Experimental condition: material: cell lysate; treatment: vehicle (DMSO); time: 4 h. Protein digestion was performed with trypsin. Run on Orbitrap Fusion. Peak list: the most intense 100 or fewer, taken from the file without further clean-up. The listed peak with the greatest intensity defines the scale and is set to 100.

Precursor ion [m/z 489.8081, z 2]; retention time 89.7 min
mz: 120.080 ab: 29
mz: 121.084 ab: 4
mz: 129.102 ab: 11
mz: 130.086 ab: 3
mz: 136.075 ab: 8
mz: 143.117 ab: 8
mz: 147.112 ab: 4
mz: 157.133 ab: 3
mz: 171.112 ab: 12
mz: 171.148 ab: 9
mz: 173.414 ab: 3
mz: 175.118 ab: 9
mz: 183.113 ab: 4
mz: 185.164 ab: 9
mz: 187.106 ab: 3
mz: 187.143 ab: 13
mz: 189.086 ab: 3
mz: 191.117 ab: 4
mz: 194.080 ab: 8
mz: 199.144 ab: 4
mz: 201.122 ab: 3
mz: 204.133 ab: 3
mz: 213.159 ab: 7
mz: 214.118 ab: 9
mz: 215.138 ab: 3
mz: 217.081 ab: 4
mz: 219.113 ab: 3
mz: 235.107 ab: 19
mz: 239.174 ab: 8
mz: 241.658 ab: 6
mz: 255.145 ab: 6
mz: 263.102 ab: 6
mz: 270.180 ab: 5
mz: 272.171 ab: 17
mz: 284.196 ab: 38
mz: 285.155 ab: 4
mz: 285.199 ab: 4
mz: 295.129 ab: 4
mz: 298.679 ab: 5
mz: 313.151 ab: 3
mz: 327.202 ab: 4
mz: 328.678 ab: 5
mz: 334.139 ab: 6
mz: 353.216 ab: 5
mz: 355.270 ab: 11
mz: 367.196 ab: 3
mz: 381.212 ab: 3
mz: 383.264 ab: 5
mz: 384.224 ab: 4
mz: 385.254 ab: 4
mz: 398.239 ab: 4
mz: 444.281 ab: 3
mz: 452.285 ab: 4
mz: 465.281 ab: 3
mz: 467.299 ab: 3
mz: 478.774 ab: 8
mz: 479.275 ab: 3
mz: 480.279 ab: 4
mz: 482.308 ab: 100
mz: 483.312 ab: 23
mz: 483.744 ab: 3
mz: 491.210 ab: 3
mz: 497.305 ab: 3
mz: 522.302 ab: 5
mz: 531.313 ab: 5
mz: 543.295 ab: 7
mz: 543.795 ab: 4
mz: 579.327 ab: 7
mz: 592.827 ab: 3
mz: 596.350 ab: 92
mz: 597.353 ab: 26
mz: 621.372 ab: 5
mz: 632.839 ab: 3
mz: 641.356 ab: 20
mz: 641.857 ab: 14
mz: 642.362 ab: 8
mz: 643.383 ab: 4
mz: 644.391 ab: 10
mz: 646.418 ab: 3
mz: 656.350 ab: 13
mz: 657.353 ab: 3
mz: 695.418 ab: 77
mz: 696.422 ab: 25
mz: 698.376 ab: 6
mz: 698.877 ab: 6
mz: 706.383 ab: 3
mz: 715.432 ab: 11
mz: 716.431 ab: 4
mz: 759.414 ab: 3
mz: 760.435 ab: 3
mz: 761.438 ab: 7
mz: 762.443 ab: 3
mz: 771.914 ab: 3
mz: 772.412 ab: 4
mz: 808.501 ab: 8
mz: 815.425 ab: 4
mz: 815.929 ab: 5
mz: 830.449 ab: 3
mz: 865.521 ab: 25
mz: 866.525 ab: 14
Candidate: LGIVNPLPR
Confidence: 0.70
Not ruled out: LGLVNPLPR (0.30)
I/L variants: identical fragment masses.
Neutral mass: 977.602 Da
Fragment matches, assuming the first:
175.118,y1
272.171,y2
385.254,y3
482.308,y4
241.658,y4^2+
596.350,y5
298.679,y5^2+
695.418,y6
808.501,y7
865.521,y8
171.112,b2
284.196,b3
383.264,b4
497.305,b5
255.145,y2-17
465.281,y4-17
579.327,y5-17
480.279,b5-17
143.117,a2
355.270,a4
185.164,int IV-28
213.159,int IV
214.118,int VN
270.180,int GIV
327.202,int IVN
384.224,int GIVN
285.199,b3 13C
483.312,y4 13C
597.353,y5 13C
696.422,y6 13C
866.525,y8 13C